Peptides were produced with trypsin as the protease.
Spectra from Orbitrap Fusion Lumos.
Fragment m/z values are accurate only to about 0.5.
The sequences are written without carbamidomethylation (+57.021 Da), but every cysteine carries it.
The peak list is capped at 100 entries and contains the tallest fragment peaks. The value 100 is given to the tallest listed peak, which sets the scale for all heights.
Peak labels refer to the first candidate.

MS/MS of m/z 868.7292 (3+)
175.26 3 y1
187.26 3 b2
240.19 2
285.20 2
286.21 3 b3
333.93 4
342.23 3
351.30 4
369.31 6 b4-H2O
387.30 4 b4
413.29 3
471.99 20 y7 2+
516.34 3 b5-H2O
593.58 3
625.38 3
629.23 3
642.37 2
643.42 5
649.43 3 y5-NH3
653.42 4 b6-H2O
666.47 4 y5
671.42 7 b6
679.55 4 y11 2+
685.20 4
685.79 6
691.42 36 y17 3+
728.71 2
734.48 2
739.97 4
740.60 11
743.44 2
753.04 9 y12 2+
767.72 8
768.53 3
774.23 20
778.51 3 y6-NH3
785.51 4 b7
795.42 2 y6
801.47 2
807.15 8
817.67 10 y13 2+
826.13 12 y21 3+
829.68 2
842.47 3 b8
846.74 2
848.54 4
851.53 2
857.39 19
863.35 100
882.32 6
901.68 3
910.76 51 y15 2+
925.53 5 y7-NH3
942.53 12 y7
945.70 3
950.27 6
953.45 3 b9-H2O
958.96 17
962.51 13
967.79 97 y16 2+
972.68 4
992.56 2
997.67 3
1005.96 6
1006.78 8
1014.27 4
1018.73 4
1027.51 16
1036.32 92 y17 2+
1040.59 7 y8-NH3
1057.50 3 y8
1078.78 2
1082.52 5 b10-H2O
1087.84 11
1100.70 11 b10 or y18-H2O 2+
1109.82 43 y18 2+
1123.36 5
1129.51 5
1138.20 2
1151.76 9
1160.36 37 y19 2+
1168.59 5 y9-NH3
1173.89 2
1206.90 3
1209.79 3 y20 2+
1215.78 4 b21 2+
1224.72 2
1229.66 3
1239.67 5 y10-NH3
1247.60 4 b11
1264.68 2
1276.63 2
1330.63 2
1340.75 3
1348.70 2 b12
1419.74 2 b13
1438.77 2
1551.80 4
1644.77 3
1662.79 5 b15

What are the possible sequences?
{"EGVTFHNGEEFTAQDFEATYRR": "99%"}

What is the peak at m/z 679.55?
m/z 679.55 corresponds to y11 2+, i.e. the last 11 residues (TAQDFEATYRR), charge 2+.

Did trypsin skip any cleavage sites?
1, namely after R21.

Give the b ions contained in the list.
b2, b3, b4, b6, b7, b8, b11, b12, b13, b15 and b21.